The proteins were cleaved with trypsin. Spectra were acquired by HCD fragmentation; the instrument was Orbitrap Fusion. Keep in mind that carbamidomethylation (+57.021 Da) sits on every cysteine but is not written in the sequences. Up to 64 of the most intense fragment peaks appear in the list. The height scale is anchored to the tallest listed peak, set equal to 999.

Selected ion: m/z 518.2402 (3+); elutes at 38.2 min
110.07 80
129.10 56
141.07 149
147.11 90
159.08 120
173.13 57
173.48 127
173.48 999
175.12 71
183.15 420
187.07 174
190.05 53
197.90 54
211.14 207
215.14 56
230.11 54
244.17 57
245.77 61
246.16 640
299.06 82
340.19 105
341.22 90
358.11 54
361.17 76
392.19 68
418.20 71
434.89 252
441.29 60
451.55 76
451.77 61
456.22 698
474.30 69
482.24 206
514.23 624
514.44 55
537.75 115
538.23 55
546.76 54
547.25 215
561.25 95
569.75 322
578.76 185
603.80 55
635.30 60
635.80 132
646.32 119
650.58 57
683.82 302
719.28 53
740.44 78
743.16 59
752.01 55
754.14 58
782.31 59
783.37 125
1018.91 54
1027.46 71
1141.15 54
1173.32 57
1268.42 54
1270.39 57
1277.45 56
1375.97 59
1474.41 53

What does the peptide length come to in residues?
Number of residues: 14.

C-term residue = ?
The residue is arginine (R).

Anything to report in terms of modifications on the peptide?
Yes, this peptide carries oxidation on M7.

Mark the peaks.
y1 +R at 175.12, y2 +A at 246.16, y4 +GD at 418.20, y5 +E at 547.25, y6 +V at 646.32, y7 +H at 783.37, y7^2+ at 392.19, y9 +PM(ox) at 1027.46, y9^2+ at 514.23, y10^2+ +E at 578.76, y11^2+ +I at 635.30, y12^2+ +P at 683.82, y12^3+ at 456.22, b2 +AD at 187.07, y9-64^2+ at 482.24, y10-64^2+ at 546.76, y10-18^2+ at 569.75, a2 at 159.08, int. PIE at 340.19, Imm-H at 110.07

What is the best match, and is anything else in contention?
ADPIEPM(ox)HVEGDAR (secure)